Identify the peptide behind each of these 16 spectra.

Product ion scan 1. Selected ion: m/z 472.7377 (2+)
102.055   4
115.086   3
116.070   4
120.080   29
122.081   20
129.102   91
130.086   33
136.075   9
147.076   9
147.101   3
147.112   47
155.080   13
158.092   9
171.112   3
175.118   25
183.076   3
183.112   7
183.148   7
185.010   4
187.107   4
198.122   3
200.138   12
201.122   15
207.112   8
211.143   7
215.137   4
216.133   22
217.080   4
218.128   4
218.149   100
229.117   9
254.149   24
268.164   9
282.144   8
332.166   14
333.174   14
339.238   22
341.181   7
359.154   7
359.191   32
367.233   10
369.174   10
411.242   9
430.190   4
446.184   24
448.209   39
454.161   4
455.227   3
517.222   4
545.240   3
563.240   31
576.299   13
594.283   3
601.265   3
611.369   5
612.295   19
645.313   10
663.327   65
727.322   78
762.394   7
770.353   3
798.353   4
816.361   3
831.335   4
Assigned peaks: 147.112: y1 +K, 218.149: y2 +A, 333.174: y3 +D, 576.299: y5 +KD, 663.327: y6 +S, 332.166: y6²⁺, 762.394: y7 +V, 183.076: b2 +[-17.0265]-QA, 282.144: b3 +V, 369.174: b4 +S, 612.295: b6 +KD, 727.322: b7 +D, 798.353: b8 +A, 129.102: y1-H2O, 130.086: y1-NH3, 200.138: y2-H2O, 201.122: y2-NH3, 430.190: y4-H2O, 645.313: y6-H2O, 594.283: b6-H2O, 155.080: a2, 254.149: a3, 341.181: a4, 171.112: int AV, 187.107: int VS, 198.122: int SK-H2O, 216.133: int SK, 359.154: int KDD, 446.184: int SKDD
Peptide: [-17.0265]-QAVSKDDAK
Confidence in the match: 99%
Competing matches: none found
Error: -0.2 ppm
Organism: Vibrio cholerae
Observed mass: 943.461 Da

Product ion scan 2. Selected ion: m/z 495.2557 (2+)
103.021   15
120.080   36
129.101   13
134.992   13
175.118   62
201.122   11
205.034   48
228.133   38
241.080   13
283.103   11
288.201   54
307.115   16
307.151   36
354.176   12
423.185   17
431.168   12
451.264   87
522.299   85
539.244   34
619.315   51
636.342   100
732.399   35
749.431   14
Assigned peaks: 175.118: y1 +R, 288.201: y2 +L, 451.264: y3 +Y, 522.299: y4 +A, 636.342: y5 +N, 749.431: y6 +L, 241.080: b2 +[-17.0265]-QE, 539.244: b5 +LNA, 619.315: y5-NH3, 732.399: y6-NH3, 228.133: int LN
Peptide: [-17.0265]-QELNAYLR
Confidence in the match: 99%
Competing matches: none found
Error: -1.0 ppm
Organism: Vibrio cholerae
Observed mass: 988.497 Da

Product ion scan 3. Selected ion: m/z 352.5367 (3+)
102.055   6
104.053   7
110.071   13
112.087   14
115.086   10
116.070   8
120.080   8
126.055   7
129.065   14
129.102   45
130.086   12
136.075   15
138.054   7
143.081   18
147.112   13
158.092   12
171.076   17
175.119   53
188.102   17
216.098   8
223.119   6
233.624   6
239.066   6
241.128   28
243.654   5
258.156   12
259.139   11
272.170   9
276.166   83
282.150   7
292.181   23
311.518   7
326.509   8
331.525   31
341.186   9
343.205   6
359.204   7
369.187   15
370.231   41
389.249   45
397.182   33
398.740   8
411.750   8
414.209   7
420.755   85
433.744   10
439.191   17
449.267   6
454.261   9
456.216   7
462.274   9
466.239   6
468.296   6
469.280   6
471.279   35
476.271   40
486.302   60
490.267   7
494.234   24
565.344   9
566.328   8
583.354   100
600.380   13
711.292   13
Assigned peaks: 175.119: y1 +R, 276.166: y2 +T, 389.249: y3 +L, 486.302: y4 +P, 243.654: y4²⁺, 583.354: y5 +P, 292.181: y5²⁺, 370.231: y6²⁺ +R, 420.755: y7²⁺ +T, 471.279: y8²⁺ +T, 216.098: b2 +NT, 158.092: y1-NH3, 258.156: y2-H2O, 259.139: y2-NH3, 468.296: y4-H2O, 469.280: y4-NH3, 565.344: y5-H2O, 566.328: y5-NH3, 411.750: y7-H2O²⁺, 462.274: y8-H2O²⁺, 456.216: b4-NH3, 188.102: a2, 359.204: int TTR, 112.087: imm R-NH3
Peptide: NTTRPPLTR
Confidence in the match: 99%
Competing matches: none found
Error: -0.1 ppm
Organism: Vibrio cholerae
Observed mass: 1054.588 Da

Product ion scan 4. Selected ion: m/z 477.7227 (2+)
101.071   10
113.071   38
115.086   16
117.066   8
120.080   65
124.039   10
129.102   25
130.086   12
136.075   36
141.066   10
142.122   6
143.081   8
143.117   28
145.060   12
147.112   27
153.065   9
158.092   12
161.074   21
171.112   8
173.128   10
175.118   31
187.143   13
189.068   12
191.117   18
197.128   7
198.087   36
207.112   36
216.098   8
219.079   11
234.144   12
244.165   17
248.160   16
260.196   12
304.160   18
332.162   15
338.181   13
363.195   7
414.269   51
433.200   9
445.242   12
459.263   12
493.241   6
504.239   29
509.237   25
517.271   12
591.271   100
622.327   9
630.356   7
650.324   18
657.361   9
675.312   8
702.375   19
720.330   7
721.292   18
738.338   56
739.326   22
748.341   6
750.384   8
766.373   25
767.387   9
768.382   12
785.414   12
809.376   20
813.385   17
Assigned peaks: 175.118: y1 +R, 304.160: y2 +E, 433.200: y3 +E, 504.239: y4 +A, 591.271: y5 +S, 738.338: y6 +F, 809.376: y7 +A, 145.060: b2 +GS, 216.098: b3 +A, 158.092: y1-NH3, 720.330: y6-H2O, 198.087: b3-H2O, 117.066: a2, 120.080: imm F
Peptide: GSAFSAEER at M+1
Confidence in the match: 90%
Competing matches: none found
Observed mass: 953.431 Da (M+1 peak)

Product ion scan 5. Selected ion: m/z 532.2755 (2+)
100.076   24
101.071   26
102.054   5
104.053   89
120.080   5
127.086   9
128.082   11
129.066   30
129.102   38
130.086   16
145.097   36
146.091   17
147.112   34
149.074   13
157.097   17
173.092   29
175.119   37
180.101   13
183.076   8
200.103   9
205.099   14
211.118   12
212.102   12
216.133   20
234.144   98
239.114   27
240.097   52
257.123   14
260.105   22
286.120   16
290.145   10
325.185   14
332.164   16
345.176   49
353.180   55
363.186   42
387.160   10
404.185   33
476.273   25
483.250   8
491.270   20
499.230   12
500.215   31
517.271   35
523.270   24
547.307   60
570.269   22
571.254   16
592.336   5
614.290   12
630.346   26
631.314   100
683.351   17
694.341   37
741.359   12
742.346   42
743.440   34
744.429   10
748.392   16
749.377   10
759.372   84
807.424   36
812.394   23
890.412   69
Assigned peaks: 147.112: y1 +K, 234.144: y2 +S, 363.186: y3 +E, 476.273: y4 +I, 547.307: y5 +A, 694.341: y6 +M[+15.9949], 807.424: y7 +L, 257.123: b2 +QQ, 129.102: y1-H2O, 130.086: y1-NH3, 216.133: y2-H2O, 345.176: y3-H2O, 630.346: y6-CH4SO, 239.114: b2-H2O, 240.097: b2-NH3, 353.180: b3-NH3, 499.230: b4-H2O, 500.215: b4-NH3, 570.269: b5-H2O, 571.254: b5-NH3, 683.351: b6-H2O, 812.394: b7-H2O, 101.071: a1, 523.270: precursor-H2O²⁺, 332.164: int LM[+15.9949]A, 102.054: imm E, 104.053: imm M
Peptide: QQLM[+15.9949]AIESK
Confidence in the match: 99%
Competing matches: none found
Error: -1.4 ppm
Organism: Vibrio cholerae
Observed mass: 1062.536 Da

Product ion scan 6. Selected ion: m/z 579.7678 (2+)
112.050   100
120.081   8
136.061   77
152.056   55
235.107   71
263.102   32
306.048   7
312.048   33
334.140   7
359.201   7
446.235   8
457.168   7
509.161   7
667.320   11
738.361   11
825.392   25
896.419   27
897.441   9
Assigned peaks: 667.320: y7, 738.361: y8 +A, 825.392: y9 +S, 896.419: y10 +A, 263.102: b2 +DF, 334.140: b3 +A, 235.107: a2, 120.081: imm F
Peptide: DFASATSSASSK
Confidence in the match: 90%
Competing matches: none found
Error: +0.9 ppm
Organism: Vibrio cholerae
Observed mass: 1157.521 Da

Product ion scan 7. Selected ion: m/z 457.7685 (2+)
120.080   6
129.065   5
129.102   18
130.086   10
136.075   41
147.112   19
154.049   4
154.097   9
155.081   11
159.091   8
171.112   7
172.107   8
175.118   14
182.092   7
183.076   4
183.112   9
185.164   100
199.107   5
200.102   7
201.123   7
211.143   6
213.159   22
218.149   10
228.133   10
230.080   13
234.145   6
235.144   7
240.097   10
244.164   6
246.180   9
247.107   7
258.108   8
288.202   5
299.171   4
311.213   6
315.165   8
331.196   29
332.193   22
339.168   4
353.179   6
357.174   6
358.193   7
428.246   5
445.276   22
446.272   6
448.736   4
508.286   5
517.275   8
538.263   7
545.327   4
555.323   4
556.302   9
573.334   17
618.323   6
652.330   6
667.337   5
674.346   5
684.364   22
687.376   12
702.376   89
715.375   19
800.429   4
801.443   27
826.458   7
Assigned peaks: 147.112: y1 +K, 218.149: y2 +A, 332.193: y3 +N, 445.276: y4 +L, 573.334: y5 +Q, 702.376: y6 +E, 801.443: y7 +V, 213.159: b2 +LV, 129.102: y1-H2O, 130.086: y1-NH3, 201.123: y2-NH3, 315.165: y3-NH3, 428.246: y4-NH3, 556.302: y5-NH3, 684.364: y6-H2O, 185.164: a2, 228.133: int LN, 240.097: int EQ-H2O, 258.108: int EQ, 299.171: int LNA, 339.168: int VEQ-H2O, 357.174: int VEQ
Peptide: LVEQLNAK
Confidence in the match: 99%
Competing matches: none found
Error: -0.9 ppm
Organism: Vibrio cholerae
Observed mass: 913.522 Da

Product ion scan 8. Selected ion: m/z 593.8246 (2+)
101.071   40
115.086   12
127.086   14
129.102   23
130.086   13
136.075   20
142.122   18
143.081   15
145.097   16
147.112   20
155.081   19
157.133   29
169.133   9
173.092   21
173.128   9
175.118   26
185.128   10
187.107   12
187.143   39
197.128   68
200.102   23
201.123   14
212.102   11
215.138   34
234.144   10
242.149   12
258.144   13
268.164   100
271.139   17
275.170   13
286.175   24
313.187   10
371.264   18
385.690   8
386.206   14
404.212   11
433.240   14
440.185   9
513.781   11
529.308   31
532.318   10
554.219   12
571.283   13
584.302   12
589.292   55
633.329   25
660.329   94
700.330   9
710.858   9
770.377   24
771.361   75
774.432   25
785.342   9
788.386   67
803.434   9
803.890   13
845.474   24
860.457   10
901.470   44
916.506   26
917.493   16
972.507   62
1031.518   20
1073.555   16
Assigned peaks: 147.112: y1 +K, 234.144: y2 +S, 433.240: y4 +AQ, 774.432: y7 +LEV, 845.474: y8 +A, 916.506: y9 +A, 143.081: b2 +AA, 271.139: b3 +Q, 129.102: y1-H2O, 130.086: y1-NH3, 513.781: y10-H2O²⁺, 115.086: a2, 101.071: imm Q
Peptide: AAQAALEVAQSK
Confidence in the match: 90%
Competing matches: none found
Error: -0.6 ppm
Organism: Vibrio cholerae
Observed mass: 1185.635 Da

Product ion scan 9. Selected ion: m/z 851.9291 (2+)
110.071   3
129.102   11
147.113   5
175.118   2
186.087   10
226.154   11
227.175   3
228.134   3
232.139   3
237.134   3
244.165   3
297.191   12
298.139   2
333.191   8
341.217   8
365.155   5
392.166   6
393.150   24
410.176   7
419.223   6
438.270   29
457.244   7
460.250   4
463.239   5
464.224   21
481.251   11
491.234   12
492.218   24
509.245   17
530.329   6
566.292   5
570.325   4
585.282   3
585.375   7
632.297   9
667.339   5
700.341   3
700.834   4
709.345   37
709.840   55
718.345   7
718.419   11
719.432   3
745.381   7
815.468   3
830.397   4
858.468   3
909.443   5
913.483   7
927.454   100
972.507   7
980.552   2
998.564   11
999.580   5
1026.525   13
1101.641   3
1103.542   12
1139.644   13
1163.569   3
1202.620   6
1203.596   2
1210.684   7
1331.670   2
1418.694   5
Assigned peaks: 175.118: y1 +R, 232.139: y2 +G, 460.250: y4 +VE, 632.297: y6 +GD, 745.381: y7 +I, 858.468: y8 +L, 972.507: y9 +N, 1103.542: y10 +M, 1202.620: y11 +V, 1331.670: y12 +E, 1418.694: y13 +S, 709.840: y13²⁺, 186.087: b2 +AN, 700.834: y13-H2O²⁺, 341.217: int NLI
Peptide: ANVSEVMNLIGDVEGR
Confidence in the match: 99%
Competing matches: none found
Error: +4.7 ppm
Organism: Vibrio cholerae
Observed mass: 1701.844 Da

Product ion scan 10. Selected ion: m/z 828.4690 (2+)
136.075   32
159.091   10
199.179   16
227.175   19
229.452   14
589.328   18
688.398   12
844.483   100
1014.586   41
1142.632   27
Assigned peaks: 589.328: y5, 688.398: y6 +V, 844.483: y8 +GV, 1014.586: y10 +GI, 1142.632: y11 +Q, 227.175: b2 +LL, 199.179: a2
Peptide: LLEGTQGIGVVLAETR
Confidence in the match: 90%
Competing matches: none found
Error: -1.2 ppm
Organism: Vibrio cholerae
Observed mass: 1654.923 Da

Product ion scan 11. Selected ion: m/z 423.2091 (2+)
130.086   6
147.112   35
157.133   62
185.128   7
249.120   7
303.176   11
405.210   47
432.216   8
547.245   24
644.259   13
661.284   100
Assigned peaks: 303.176: y2 +QR, 432.216: y3 +E, 547.245: y4 +D, 661.284: y5 +N, 185.128: b2 +AL, 644.259: y5-NH3, 157.133: a2
Peptide: ALNDEQR
Confidence in the match: 99%
Competing matches: none found
Error: -0.3 ppm
Organism: Vibrio cholerae
Observed mass: 844.404 Da

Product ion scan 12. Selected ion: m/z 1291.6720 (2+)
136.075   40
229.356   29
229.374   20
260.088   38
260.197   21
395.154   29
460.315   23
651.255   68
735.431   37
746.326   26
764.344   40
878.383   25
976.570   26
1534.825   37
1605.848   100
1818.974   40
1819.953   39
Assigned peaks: 260.197: y2 +LK, 460.315: y4 +TV, 735.431: y6 +FQ, 976.570: y8 +QI, 1534.825: y14, 1605.848: y15 +A, 1818.974: y18 +GGV, 260.088: b3 +SGD, 651.255: b6 +YVE, 764.344: b7 +I, 878.383: b9 +GG, 746.326: b7-H2O, 136.075: imm Y
Peptide: SGDYVEIGGVAGSVDSIQIFQTVLK
Confidence in the match: 90%
Competing matches: none found
Error: +0.7 ppm
Organism: Vibrio cholerae
Observed mass: 2581.329 Da

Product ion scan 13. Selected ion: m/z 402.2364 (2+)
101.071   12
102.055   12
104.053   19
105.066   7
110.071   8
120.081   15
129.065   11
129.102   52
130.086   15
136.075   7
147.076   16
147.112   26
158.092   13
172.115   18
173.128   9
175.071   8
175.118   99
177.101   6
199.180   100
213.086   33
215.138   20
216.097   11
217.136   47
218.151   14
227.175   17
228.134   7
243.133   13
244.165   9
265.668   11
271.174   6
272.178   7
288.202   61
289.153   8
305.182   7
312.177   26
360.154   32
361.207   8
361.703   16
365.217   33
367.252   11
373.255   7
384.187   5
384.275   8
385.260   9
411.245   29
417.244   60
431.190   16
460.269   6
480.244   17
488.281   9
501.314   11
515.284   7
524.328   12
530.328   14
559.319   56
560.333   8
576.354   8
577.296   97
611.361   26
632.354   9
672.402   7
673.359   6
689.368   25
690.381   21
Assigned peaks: 147.112: y1 +K, 218.151: y2 +A, 365.217: y3 +F, 480.244: y4 +D, 577.296: y5 +P, 289.153: y5²⁺, 690.381: y6 +I, 227.175: b2 +II, 129.102: y1-H2O, 130.086: y1-NH3, 673.359: y6-NH3, 199.180: a2, 360.154: int PDF, 431.190: int PDFA, 120.081: imm F
Peptide: IIPDFAK
Confidence in the match: 99%
Competing matches: none found
Error: -0.8 ppm
Organism: Vibrio cholerae
Observed mass: 802.458 Da

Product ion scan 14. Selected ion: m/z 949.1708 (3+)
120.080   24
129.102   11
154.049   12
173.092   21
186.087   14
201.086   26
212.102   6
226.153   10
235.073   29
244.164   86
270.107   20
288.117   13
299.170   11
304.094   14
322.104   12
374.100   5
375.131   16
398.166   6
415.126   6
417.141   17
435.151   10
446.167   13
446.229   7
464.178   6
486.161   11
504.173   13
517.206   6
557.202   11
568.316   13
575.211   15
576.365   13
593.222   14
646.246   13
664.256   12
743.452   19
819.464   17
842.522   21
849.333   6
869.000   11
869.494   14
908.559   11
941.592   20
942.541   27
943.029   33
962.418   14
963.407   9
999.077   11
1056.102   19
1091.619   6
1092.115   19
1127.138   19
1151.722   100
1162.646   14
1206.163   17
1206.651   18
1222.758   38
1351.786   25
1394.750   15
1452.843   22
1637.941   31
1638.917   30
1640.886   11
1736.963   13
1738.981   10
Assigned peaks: 244.164: y2 +PK, 743.452: y6, 842.522: y7 +V, 941.592: y8 +V, 1151.722: y10 +PL, 576.365: y10²⁺, 1222.758: y11 +A, 1351.786: y12 +E, 1452.843: y13 +T, 1637.941: y15 +GQ, 819.464: y15²⁺, 869.000: y16²⁺ +V, 942.541: y17²⁺ +F, 999.077: y18²⁺ +I, 1056.102: y19²⁺ +N, 1091.619: y20²⁺ +A, 1127.138: y21²⁺ +A, 1162.646: y22²⁺ +A, 1206.163: y23²⁺ +S, 201.086: b2 +AE, 288.117: b3 +S, 435.151: b4 +M[+15.9949], 593.222: b6 +SA, 664.256: b7 +A, 849.333: b9 +AN, 962.418: b10 +I, 129.102: y1-H2O, 226.153: y2-H2O, 270.107: b3-H2O, 417.141: b4-H2O, 504.173: b5-H2O, 575.211: b6-H2O, 646.246: b7-H2O, 173.092: a2, 186.087: int AN, 235.073: int SM[+15.9949], 299.170: int ANI, 304.094: int SM[+15.9949]S-H2O, 322.104: int SM[+15.9949]S, 120.080: imm F
Peptide: AESM[+15.9949]SAAANIFVGQTEAPLVVRPFVPK
Confidence in the match: 99%
Competing matches: none found
Error: +2.2 ppm
Organism: Vibrio cholerae
Observed mass: 2844.491 Da

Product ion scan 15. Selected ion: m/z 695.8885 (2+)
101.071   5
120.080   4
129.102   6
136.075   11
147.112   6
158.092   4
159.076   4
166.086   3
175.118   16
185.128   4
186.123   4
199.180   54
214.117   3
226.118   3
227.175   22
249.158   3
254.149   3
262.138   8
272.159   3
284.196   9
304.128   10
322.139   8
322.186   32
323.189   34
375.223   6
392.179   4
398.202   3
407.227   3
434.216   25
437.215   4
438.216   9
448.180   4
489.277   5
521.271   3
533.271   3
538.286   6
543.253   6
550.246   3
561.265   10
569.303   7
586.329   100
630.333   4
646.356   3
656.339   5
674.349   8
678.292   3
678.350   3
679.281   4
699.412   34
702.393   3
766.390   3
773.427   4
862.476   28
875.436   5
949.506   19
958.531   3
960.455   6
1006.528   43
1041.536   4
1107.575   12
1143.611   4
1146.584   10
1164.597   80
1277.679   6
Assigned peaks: 175.118: y1 +R, 489.277: y4 +SQV, 586.329: y5 +P, 699.412: y6 +L, 862.476: y7 +Y, 949.506: y8 +S, 1006.528: y9 +G, 1107.575: y10 +T, 1164.597: y11 +G, 1277.679: y12 +L, 227.175: b2 +IL, 284.196: b3 +G, 158.092: y1-NH3, 569.303: y5-NH3, 1146.584: y11-H2O, 630.333: y12-H2O²⁺, 674.349: b7-H2O, 199.180: a2, 159.076: int GT, 254.149: int LGT-H2O, 272.159: int LGT, 101.071: imm Q, 136.075: imm Y
Peptide: ILGTGSYLPSQVR
Confidence in the match: 99%
Competing matches: none found
Error: +0.6 ppm
Organism: Vibrio cholerae
Observed mass: 1389.762 Da

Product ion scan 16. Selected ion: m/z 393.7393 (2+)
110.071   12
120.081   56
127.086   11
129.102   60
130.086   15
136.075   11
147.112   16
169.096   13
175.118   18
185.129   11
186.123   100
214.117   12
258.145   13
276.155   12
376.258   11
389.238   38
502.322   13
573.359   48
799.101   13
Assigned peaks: 147.112: y1 +K, 276.155: y2 +E, 389.238: y3 +I, 502.322: y4 +I, 573.359: y5 +A, 214.117: b2 +NV, 129.102: y1-H2O, 130.086: y1-NH3, 258.145: y2-H2O, 186.123: a2, 185.129: int AI
Peptide: NVAIIEK
Confidence in the match: 99%
Competing matches: none found
Error: -0.8 ppm
Organism: Vibrio cholerae
Observed mass: 785.464 Da

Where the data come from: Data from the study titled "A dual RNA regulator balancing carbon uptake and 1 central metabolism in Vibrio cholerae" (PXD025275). The specimen is from Vibrio cholerae O1 biovar El Tor str. N16961. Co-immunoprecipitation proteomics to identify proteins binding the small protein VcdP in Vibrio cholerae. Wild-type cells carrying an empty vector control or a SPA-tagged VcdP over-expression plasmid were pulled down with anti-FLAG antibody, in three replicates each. Anti-FLAG co-immunoprecipitation from mid-log LB cultures; SP3 cleanup, reduction, alkylation, trypsin digestion; nanoLC on Acclaim PepMap C18 (50 cm) coupled to Q Exactive Plus; Proteome Discoverer SequestHT search. The sample: material: cell lysate immunoprecipitate; genotype: wild type with SPA-tagged vcdP over-expression plasmid; treatment: anti-FLAG pull-down; medium: LB; time: mid-log phase. enzyme=trypsin. Acquisition details: instrument Q Exactive Plus, fragmentation HCD.